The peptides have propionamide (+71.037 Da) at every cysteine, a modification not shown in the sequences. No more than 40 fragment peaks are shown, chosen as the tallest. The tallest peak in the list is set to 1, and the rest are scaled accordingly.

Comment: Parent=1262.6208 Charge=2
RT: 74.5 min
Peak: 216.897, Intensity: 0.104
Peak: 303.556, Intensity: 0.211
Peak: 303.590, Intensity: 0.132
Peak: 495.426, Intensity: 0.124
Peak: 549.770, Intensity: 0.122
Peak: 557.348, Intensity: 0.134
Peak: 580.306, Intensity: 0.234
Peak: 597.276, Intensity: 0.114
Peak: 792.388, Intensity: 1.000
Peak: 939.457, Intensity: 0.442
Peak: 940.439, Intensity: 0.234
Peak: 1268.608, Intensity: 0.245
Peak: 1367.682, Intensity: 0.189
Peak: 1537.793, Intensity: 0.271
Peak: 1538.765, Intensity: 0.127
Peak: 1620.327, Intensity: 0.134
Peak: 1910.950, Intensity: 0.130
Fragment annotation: 580.306 [y5] | 792.388 [y7 +PD] | 939.457 [y8 +F] | 1268.608 [y11 +TEV] | 1367.682 [y12 +V] | 1537.793 [y14 +GL] | 1910.950 [y17 +CAQ]
Rank 1: LTAQEACAQGLVTEVFPDGTFQK
Match probability: 0.90
Molecular formula: C111H174N28O37S | Precursor mass error: -1.8 ppm | Backbone bonds with an ion: 7 of 22 | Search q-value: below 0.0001 | Protein: Enoyl-CoA delta isomerase 2 (ECI2, A0AAA9TZC7) | Position in protein: 305-327 | Protein's organism: Bos taurus

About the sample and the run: The biological source of the sample is Bos taurus. Protease for the digest: trypsin. The spectra were recorded on Q Exactive HF.